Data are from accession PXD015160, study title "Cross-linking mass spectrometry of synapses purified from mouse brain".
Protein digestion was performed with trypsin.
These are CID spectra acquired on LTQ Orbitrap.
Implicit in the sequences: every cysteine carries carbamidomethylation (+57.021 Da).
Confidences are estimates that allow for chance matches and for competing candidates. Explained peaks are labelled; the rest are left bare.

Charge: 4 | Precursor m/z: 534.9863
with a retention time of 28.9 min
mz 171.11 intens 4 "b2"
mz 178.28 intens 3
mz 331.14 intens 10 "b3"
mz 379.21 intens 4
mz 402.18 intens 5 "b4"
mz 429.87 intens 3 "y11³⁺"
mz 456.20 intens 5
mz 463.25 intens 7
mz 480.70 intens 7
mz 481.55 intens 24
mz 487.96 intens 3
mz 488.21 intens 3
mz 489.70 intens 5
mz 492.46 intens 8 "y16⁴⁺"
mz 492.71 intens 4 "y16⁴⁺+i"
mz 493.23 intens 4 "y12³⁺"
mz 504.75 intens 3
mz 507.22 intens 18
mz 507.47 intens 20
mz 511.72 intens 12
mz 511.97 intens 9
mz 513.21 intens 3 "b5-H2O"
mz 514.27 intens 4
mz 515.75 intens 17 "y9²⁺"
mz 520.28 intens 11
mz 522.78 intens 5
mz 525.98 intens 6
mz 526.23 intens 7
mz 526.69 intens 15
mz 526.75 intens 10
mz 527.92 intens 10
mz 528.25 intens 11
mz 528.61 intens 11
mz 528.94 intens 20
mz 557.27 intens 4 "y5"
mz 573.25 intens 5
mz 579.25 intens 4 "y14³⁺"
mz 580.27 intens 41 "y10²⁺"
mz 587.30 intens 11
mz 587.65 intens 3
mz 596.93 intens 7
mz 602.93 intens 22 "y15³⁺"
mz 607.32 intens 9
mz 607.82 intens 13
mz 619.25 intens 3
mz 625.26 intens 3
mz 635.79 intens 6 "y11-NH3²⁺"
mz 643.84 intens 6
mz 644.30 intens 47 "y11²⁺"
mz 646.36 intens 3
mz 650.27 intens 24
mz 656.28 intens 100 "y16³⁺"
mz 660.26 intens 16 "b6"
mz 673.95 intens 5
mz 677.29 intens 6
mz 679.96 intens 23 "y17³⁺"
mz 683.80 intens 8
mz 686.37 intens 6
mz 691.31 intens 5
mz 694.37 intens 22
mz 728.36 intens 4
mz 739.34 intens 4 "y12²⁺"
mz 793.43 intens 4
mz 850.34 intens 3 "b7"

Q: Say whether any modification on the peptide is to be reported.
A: Yes. Modification entry: oxidation to kynurenine on W7.

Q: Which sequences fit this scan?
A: VACAEEW(+3.99)QESRTEGEHSK
Confidence in the match: 90%